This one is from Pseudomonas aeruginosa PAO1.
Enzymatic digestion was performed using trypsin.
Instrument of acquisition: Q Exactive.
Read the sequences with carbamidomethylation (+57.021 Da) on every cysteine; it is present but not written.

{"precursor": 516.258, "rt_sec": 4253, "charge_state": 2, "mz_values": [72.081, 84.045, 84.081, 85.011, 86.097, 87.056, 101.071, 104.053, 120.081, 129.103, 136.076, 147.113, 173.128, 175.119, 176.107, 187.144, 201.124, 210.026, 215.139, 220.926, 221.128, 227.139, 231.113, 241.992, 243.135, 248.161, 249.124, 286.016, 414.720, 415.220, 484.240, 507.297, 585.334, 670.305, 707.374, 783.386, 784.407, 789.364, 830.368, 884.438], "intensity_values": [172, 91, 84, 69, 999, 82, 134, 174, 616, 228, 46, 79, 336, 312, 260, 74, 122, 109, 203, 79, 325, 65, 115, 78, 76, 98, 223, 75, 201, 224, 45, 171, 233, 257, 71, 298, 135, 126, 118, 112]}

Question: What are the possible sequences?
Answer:
1. FTLGESSYK (prob. 99%)

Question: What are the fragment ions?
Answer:
mz,ion
84.05,imm E-H2O
84.08,imm K-NH3
86.10,imm L/I
120.08,imm F
129.10,y1-H2O
136.08,imm Y
147.11,y1
187.14,TL-CO internal
215.14,TL internal
221.13,a2
231.11,b2-H2O
249.12,b2
484.24,y4
670.31,y6
783.39,y7
884.44,y8

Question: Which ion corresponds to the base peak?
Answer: The signal at m/z 86.097 is annotated imm L/I: the immonium ion of leucine or isoleucine.

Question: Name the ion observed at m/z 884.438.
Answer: m/z 884.438 is labelled y8, which refers to the last 8 residues (TLGESSYK), charge 1+.

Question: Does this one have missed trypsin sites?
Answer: The peptide contains none.

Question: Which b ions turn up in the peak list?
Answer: b2.